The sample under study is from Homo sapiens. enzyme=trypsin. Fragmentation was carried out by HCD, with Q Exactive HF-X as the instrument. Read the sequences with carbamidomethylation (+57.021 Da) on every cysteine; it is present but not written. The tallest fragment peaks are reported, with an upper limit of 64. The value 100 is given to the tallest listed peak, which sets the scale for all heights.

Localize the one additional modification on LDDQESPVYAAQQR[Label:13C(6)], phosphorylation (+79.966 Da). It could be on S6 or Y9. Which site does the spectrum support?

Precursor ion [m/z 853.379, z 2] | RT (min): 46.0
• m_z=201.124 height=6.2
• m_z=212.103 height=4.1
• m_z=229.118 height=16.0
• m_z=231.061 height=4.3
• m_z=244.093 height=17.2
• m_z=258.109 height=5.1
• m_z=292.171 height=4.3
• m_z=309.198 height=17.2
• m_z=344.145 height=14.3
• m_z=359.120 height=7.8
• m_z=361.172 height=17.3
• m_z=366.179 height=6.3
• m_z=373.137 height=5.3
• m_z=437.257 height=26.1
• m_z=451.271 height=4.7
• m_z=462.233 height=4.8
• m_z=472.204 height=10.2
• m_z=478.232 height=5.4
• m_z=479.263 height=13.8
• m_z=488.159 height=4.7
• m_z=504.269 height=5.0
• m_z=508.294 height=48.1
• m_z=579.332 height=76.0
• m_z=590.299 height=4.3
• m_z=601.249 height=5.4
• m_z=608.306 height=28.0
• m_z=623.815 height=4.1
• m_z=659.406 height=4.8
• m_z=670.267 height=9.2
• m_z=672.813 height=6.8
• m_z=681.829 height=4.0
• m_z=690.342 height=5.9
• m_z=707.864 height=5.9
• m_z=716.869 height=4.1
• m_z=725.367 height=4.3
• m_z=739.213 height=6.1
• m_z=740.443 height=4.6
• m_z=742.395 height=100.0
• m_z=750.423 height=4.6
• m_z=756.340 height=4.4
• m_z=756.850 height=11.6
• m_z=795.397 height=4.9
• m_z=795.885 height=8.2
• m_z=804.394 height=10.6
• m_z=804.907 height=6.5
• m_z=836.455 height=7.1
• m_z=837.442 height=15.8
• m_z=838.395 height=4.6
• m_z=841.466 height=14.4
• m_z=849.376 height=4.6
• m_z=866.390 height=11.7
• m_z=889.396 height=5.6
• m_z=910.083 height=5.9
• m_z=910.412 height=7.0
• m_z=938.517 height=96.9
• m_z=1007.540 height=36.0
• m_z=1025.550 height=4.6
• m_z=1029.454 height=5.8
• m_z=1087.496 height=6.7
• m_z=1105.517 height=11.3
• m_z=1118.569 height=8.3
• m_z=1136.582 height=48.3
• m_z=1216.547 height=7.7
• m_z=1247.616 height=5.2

Evidence: y6 at 742.395, y7 at 841.466 and y8 at 938.517. Fits S6. Does not fit Y9. Site = S6; peptide = LDDQES[Phospho]PVYAAQQR[Label:13C(6)].

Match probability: 99%
Assignments: a2 at 201.124; b2 at 229.118; int DD at 231.061; int DQ at 244.093; int QE at 258.109; y2-NH3 at 292.171; y2 at 309.198; b3 at 344.145; int DDQ at 359.120; int DQE at 373.137; y3 at 437.257; b4 at 472.204; int DDQE at 488.159; y9-H3PO4^2 at 504.269; y4 at 508.294; y5 at 579.332; b5 at 601.249; b6-H3PO4 at 670.267; y11-H2O^2 at 672.813; y12-H3PO4^2 at 690.342; y6-NH3 at 725.367; y6 at 742.395; p-H3PO4^2 at 804.394; y7 at 841.466; b8-H3PO4 at 866.390; y8 at 938.517; y9-H3PO4 at 1007.540; b9-H3PO4 at 1029.454; y9-H2O at 1087.496; y9 at 1105.517; y10-H3PO4 at 1136.582; y10-H2O at 1216.547